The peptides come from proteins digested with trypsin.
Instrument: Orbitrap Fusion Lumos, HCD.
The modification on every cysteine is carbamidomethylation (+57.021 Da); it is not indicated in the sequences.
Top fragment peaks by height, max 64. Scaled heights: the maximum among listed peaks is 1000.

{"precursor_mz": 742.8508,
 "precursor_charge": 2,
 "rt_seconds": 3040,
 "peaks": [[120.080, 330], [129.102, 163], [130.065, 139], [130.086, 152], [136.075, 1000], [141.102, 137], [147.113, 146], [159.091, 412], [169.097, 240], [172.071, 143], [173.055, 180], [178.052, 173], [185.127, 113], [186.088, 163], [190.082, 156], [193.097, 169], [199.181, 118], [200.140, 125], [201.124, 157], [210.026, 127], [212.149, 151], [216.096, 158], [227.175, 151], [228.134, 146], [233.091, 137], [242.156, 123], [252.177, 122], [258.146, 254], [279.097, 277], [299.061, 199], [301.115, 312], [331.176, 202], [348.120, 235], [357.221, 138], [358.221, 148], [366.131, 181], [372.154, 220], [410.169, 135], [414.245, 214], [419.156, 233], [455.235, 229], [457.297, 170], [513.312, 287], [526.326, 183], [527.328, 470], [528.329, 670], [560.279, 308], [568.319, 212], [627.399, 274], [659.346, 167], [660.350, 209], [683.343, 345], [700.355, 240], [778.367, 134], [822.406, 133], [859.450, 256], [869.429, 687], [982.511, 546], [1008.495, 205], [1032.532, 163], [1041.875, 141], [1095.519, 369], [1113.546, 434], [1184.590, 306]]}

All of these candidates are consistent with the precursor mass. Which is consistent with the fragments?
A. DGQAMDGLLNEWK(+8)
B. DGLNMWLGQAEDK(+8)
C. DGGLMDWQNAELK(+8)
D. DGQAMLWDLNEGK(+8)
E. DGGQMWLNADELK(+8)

Candidate D: DGQAMLWDLNEGK(+8). Ion types: b and y; matched: 6 for A, 1 for B, 1 for C, 11 for D and 1 for E.

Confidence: 99%
Peak identities:
ion	m/z
imm. W	159.091
b(2)	173.055
y(2)	212.149
b(3)	301.115
b(4)	372.154
y(4)	455.235
y(5)	568.319
y(6)	683.343
y(7)	869.429
y(8)	982.511
y(9)	1113.546
y(10)	1184.590